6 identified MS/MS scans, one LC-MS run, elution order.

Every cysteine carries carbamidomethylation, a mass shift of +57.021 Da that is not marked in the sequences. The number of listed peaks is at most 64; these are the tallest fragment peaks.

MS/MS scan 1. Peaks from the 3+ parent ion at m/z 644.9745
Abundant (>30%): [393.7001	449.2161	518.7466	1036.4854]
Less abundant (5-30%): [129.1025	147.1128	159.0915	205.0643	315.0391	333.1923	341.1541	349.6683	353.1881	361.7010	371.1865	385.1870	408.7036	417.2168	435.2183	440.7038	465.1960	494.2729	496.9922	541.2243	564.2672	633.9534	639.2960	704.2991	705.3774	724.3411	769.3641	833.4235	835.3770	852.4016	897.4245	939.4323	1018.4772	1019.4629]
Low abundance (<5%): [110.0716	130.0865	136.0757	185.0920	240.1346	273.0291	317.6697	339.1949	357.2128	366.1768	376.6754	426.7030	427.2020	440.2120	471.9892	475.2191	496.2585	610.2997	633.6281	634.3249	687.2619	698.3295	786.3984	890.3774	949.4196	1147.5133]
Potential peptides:
1. KEVHGM[Oxidation]AQPSQNNYWK, confident
Peak annotations:
- 110.0716: imm H
- 129.1025: y1-H2O
- 130.0865: y1-NH3
- 136.0757: imm Y
- 147.1128: y1
- 159.0915: imm W
- 185.0920: PS internal
- 205.0643: GM[Oxidation] internal
- 240.1346: b2-H2O
- 333.1923: y2
- 341.1541: b6-NH3++
- 349.6683: b6++
- 357.2128: b3
- 366.1768: EVH internal
- 376.6754: b7-NH3++
- 385.1870: b7++
- 426.7030: y6++
- 427.2020: y6++ iso1
- 440.2120: b8-H2O++
- 440.7038: b8-NH3++
- 449.2161: b8++
- 494.2729: b4
- 496.2585: y3
- 518.7466: y8++
- 610.2997: y4
- 639.2960: precursor-NH3+++
- 698.3295: b6
- 704.2991: PSQNNY internal
- 724.3411: y5
- 769.3641: b7
- 833.4235: b8-CH4SO
- 835.3770: y6-NH3
- 852.4016: y6
- 897.4245: b8
- 939.4323: y7
- 1018.4772: y8-H2O
- 1019.4629: y8-NH3
- 1036.4854: y8
- 1147.5133: y9-NH3

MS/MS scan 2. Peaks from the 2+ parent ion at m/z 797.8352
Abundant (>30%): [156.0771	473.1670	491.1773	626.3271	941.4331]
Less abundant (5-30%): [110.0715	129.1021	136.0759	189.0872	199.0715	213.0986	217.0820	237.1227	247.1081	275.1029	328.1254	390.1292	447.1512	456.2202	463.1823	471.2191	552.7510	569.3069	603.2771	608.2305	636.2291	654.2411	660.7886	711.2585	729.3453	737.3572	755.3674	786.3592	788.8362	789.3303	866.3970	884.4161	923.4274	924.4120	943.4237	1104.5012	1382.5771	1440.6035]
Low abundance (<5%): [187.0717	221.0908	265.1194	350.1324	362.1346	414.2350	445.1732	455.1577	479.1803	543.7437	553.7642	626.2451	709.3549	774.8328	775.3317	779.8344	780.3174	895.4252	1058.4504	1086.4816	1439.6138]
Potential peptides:
1. [Gln->pyro-Glu]-QYDTYGEEGLKDGH, confident
Peak annotations:
- 110.0715: imm H
- 136.0759: imm Y
- 156.0771: y1
- 187.0717: GE internal
- 189.0872: DT-CO internal
- 199.0715: DT-H2O internal
- 213.0986: y2
- 217.0820: DT internal
- 221.0908: YG internal
- 237.1227: TY-CO internal
- 247.1081: a2
- 265.1194: TY internal
- 275.1029: b2
- 328.1254: y3
- 350.1324: YGE internal
- 362.1346: a3
- 390.1292: b3
- 414.2350: GLKD internal
- 456.2202: y4
- 463.1823: a4
- 471.2191: y9++
- 473.1670: b4-H2O
- 479.1803: YGEE internal
- 491.1773: b4
- 543.7437: y10-H2O++
- 552.7510: y10++
- 569.3069: y5
- 603.2771: y11++
- 626.2451: a5
- 626.3271: y6
- 636.2291: b5-H2O
- 654.2411: b5
- 660.7886: y12++
- 711.2585: b6
- 737.3572: y7-H2O
- 755.3674: y7
- 788.8362: precursor-H2O++
- 789.3303: precursor-NH3++
- 866.3970: y8-H2O
- 884.4161: y8
- 923.4274: y9-H2O
- 924.4120: y9-NH3
- 941.4331: y9
- 1086.4816: y10-H2O
- 1104.5012: y10
- 1382.5771: b12

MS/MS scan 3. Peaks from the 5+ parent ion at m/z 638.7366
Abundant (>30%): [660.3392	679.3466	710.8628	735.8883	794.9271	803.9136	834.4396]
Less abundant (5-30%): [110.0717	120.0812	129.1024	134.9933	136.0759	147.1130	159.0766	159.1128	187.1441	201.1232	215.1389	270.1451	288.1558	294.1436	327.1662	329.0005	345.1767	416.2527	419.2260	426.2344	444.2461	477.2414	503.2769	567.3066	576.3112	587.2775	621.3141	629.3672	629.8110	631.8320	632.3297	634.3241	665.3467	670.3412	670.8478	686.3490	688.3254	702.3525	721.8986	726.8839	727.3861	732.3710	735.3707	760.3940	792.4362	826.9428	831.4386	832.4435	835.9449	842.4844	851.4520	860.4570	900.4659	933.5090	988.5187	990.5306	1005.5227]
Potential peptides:
1. GEVRFKHSSTEVLLSVTGEQYGRPISGQK, confident
Peak annotations:
- 110.0717: imm H
- 120.0812: imm F
- 129.1024: y1-H2O
- 136.0759: imm Y
- 147.1130: y1
- 159.0766: a2
- 201.1232: LS internal
- 270.1451: SVT-H2O internal
- 288.1558: SVT internal
- 345.1767: SVTG internal
- 419.2260: y4
- 503.2769: y9++
- 567.3066: y10++
- 629.3672: y6
- 629.8110: b11++
- 631.8320: y11++
- 632.3297: y11++ iso1
- 660.3392: y12++
- 670.3412: b12-H2O++
- 670.8478: b12-H2O++ iso1
- 679.3466: b12++
- 702.3525: y13-NH3++
- 710.8628: y13++
- 726.8839: b13-H2O++
- 727.3861: b13-H2O++ iso1
- 735.8883: b13++
- 760.3940: y14++
- 792.4362: b14++
- 803.9136: y15++
- 826.9428: b15-H2O++
- 835.9449: b15++
- 842.4844: y8
- 851.4520: y16-H2O++
- 860.4570: y16++
- 988.5187: y9-NH3

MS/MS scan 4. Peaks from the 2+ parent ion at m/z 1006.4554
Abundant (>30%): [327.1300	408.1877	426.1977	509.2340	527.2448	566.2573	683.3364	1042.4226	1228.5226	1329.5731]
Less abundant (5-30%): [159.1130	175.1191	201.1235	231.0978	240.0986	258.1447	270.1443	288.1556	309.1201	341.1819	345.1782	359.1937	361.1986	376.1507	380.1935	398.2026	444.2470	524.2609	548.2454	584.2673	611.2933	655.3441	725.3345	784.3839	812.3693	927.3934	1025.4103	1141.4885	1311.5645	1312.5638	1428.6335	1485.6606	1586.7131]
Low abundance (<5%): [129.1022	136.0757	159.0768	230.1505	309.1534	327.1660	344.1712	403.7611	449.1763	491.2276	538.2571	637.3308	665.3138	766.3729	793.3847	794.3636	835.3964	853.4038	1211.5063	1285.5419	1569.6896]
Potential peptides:
1. [Gln->pyro-Glu]-QQSVTGVTSVDDSNSYWR, confident
Peak annotations:
- 136.0757: imm Y
- 159.0768: TG internal
- 175.1191: y1
- 201.1235: VT internal
- 240.0986: b2
- 258.1447: VTG internal
- 270.1443: SVT-H2O internal
- 288.1556: SVT internal
- 309.1201: b3-H2O
- 327.1300: b3
- 344.1712: y2-NH3
- 345.1782: SVTG internal
- 359.1937: TGVT internal
- 361.1986: y2
- 398.2026: a4
- 408.1877: b4-H2O
- 426.1977: b4
- 509.2340: b5-H2O
- 524.2609: y3
- 527.2448: b5
- 566.2573: b6-H2O
- 584.2673: b6
- 611.2933: y4
- 655.3441: a7
- 683.3364: b7
- 725.3345: y5
- 766.3729: b8-H2O
- 784.3839: b8
- 794.3636: y6-H2O
- 812.3693: y6
- 853.4038: b9-H2O
- 927.3934: y7
- 1042.4226: y8
- 1141.4885: y9
- 1211.5063: y10-NH3
- 1228.5226: y10
- 1311.5645: y11-H2O
- 1312.5638: y11-H2O iso1
- 1329.5731: y11
- 1428.6335: y12
- 1485.6606: y13
- 1569.6896: y14-NH3
- 1586.7131: y14

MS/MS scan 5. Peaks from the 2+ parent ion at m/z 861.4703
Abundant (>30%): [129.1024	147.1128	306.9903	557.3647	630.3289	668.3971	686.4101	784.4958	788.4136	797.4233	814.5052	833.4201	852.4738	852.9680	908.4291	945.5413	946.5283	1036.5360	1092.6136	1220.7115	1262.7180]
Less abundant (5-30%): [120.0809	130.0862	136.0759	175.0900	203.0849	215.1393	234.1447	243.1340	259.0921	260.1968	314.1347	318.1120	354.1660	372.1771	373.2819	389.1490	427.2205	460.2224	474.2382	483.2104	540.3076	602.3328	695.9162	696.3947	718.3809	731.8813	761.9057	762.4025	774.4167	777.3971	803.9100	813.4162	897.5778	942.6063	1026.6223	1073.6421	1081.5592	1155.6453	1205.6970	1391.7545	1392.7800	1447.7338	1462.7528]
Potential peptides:
1. KAMEGIFMKPSELLK, confident
Peak annotations:
- 120.0809: imm F
- 129.1024: y1-H2O
- 130.0862: y1-NH3
- 147.1128: y1
- 175.0900: AM-CO internal
- 203.0849: AM internal
- 215.1393: EL-CO internal
- 243.1340: EL internal
- 260.1968: y2
- 314.1347: PSE internal
- 318.1120: MEG internal
- 373.2819: y3
- 389.1490: AMEG internal
- 427.2205: PSEL internal
- 460.2224: b4
- 602.3328: a6
- 630.3289: b6
- 668.3971: y6-H2O
- 686.4101: y6
- 731.8813: b13++
- 761.9057: y13++
- 762.4025: y13++ iso1
- 777.3971: b7
- 788.4136: b14++
- 797.4233: y14++
- 814.5052: y7
- 852.4738: precursor-H2O++
- 852.9680: precursor-H2O++ iso1
- 908.4291: b8
- 945.5413: y8
- 1036.5360: b9
- 1092.6136: y9
- 1205.6970: y10
- 1262.7180: y11
- 1391.7545: y12
- 1462.7528: b13

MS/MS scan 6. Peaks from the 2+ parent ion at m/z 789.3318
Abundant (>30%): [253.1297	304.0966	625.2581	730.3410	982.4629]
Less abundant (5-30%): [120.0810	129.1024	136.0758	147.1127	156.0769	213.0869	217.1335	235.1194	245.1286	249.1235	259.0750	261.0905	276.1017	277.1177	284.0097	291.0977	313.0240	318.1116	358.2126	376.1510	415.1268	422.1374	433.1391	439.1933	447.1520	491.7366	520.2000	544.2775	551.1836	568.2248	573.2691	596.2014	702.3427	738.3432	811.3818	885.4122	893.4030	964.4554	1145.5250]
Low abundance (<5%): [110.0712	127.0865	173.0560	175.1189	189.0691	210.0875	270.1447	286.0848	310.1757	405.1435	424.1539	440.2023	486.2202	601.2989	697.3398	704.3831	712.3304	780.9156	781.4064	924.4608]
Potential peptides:
1. DGMEYPFIGEGEPH, confident
Peak annotations:
- 110.0712: imm H
- 120.0810: imm F
- 136.0758: imm Y
- 156.0769: y1
- 173.0560: b2
- 189.0691: GM internal
- 217.1335: PF-CO internal
- 235.1194: y2-H2O
- 245.1286: PF internal
- 253.1297: y2
- 261.0905: ME internal
- 276.1017: a3
- 286.0848: b3-H2O
- 304.0966: b3
- 318.1116: GME internal
- 358.2126: PFI internal
- 405.1435: a4
- 415.1268: b4-H2O
- 424.1539: MEY internal
- 433.1391: b4
- 439.1933: y4
- 491.7366: y9++
- 544.2775: PFIGE internal
- 573.2691: y10++
- 596.2014: b5
- 601.2989: PFIGEG internal
- 625.2581: y6
- 738.3432: y7
- 885.4122: y8
- 964.4554: y9-H2O
- 982.4629: y9
- 1145.5250: y10

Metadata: The sample was sourced from Homo sapiens. Peptide fragmentation: HCD.